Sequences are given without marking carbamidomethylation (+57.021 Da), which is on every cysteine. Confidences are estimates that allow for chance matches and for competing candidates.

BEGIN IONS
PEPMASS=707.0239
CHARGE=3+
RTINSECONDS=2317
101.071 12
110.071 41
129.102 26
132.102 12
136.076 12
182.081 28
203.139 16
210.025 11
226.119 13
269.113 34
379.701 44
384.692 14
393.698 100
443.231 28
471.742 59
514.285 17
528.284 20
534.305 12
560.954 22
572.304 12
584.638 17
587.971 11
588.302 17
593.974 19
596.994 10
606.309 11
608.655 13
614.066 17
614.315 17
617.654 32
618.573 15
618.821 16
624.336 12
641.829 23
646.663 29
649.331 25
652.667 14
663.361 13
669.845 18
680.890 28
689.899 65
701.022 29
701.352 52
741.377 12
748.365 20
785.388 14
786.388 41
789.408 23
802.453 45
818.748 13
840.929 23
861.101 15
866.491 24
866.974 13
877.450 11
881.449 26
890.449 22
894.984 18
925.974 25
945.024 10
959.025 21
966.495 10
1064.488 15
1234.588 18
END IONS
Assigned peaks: 393.698: b6++, 471.742: b8++, 701.352: precursor-NH3+++, 786.388: b6, 110.071: imm H, 269.113: y2, 701.022: precursor-H2O+++, 443.231: b7++, 182.081: y1, 881.449: b16-H2O++, 649.331: b5, 925.974: b17++, 840.929: b15++, 890.449: y8, 528.284: b9++, 748.365: b13++, 1234.588: y12, 1064.488: y10, 384.692: b6-H2O++, 136.076: imm Y, 624.336: y6, 606.309: b11-H2O++
Best match: RIYESHVGISSHEGKVASY
Certainty: firm, 99%
PTMs: none
Intensity explained: 45%
Cleavages seen: 10 of 18
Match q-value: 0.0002

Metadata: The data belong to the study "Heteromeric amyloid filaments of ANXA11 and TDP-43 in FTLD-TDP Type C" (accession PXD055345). The sample originates from Homo sapiens. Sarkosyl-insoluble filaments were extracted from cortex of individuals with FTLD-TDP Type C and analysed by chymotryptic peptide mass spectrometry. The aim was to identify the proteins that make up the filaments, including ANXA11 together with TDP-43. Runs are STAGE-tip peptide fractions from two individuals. The sample: material: prefrontal cortex, sarkosyl-insoluble filament extract; clinical group: FTLD-TDP type C; extract: sarkosyl-insoluble, chymotrypsin digest; fraction: 4. Enzyme: chymotrypsin. MS/MS on Q Exactive Plus, fragmentation by HCD.